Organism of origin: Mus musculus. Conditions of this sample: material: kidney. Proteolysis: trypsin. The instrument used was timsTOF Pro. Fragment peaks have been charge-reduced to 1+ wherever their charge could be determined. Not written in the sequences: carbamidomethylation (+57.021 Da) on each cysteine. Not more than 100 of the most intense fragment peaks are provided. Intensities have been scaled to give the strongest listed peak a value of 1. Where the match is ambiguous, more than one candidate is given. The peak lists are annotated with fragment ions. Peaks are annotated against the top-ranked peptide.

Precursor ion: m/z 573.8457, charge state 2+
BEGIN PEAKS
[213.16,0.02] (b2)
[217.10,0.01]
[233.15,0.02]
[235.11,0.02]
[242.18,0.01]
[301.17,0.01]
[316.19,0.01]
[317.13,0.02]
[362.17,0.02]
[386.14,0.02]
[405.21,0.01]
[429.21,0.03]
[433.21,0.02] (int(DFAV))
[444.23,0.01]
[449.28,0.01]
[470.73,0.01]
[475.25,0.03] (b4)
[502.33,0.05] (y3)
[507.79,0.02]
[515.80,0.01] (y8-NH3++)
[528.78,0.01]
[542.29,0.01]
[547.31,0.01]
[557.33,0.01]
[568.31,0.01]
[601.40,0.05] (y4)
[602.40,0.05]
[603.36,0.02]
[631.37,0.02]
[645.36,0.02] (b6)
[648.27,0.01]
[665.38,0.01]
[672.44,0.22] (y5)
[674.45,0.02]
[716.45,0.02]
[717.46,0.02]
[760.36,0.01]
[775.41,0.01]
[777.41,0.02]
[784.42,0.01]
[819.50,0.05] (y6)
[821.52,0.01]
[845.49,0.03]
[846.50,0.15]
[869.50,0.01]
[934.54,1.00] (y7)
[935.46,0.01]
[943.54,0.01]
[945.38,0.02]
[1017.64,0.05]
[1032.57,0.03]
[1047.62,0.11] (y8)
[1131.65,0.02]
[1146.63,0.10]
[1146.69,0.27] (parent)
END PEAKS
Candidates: {"VIDFAVK(hib)IR": 0.90}
Modified residues: hydroxyisobutyrylation on K7; Theoretical neutral mass: 1145.6808 Da; Intensity explained: 66%; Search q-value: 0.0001; Measured neutral mass: 1145.677 Da; Order not fixed by the main ion series: K7-R9